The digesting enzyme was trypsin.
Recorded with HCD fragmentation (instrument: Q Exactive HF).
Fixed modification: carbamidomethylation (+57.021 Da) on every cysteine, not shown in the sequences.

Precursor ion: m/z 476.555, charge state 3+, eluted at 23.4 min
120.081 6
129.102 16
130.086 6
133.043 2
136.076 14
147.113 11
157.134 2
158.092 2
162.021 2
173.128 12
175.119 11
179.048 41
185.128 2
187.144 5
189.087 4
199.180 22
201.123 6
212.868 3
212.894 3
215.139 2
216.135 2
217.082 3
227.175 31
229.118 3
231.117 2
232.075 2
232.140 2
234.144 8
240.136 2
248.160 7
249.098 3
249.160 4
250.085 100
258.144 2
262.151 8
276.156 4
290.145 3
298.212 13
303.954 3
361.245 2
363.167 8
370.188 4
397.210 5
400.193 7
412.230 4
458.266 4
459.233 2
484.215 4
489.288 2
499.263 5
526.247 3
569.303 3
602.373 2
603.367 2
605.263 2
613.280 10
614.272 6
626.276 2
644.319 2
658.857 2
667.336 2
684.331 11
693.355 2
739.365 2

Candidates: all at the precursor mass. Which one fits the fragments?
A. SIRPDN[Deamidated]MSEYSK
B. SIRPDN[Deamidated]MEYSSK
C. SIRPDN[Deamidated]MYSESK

Answer: A
The counts of b and y ions that match are 9 for A, 7 for B and 7 for C.

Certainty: 98%
Explained peaks: y1-H2O = 129.102, imm. Y = 136.076, a2 = 173.128, b6 = 684.331, y1 = 147.113, y5 = 613.280, y2 = 234.144, b2 = 201.123, y10(2+) = 614.272, y1-NH3 = 130.086, y3 = 397.210, internal RPDN[Deamidated] = 484.215, b5 = 569.303, y4 = 526.247, y2-H2O = 216.135, y10-H2O(2+) = 605.263